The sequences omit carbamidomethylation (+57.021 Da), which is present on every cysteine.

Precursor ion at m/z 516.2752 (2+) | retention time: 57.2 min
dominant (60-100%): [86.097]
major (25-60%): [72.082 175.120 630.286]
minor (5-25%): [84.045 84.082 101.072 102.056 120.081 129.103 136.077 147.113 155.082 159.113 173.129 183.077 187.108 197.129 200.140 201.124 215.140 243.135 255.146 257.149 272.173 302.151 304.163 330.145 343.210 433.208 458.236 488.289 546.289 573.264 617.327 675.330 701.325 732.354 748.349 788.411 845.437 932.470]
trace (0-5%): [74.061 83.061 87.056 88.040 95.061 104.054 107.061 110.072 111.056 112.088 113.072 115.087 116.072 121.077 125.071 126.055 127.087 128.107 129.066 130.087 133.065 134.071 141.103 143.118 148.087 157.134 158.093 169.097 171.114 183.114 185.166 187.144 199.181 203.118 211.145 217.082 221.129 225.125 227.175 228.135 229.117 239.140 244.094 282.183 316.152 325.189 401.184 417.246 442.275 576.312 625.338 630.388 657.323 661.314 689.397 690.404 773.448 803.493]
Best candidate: VSLDEALQ(deam)R
ID confidence: near certain, 99%
Modifications: deamidation on Q8
Molecular formula: C43H74N12O17
Calculated monoisotopic mass: 1030.5295 Da
Explained intensity: 42%
Cleavages seen: 8 of 8
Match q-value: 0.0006
Protein match: Plectin (Plec, Q9QXS1)
Residues: 4550-4558
Observed mass: 1030.536 Da
Fragment matches:
Imm-V	72.082
Imm-E-H2O	84.045
Imm-L/I	86.097
Imm-D	88.040
Imm-E	102.056
Imm-R-NH3	112.088
y1-NH3+	158.093
a2+	159.113
b2-H2O+	169.097
y1+	175.120
b2+	187.108
b3-H2O+	282.183
y2+	304.163
int SLD	316.152
y3+	417.246
y4+	488.289
y5+	617.327
y6+	732.354
y7+	845.437
y8+	932.470

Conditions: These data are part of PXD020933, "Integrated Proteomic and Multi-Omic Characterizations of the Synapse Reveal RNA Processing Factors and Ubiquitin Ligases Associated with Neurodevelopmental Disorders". Species in the dataset: Homo sapiens and Mus musculus. Experimental condition: material: cortex; genotype: wild type; treatment: immunoprecipitation with anti-CUL3; time: adult; extract: immunoprecipitate. Enzyme: trypsin. The spectra come from Q Exactive, and fragmentation was by HCD.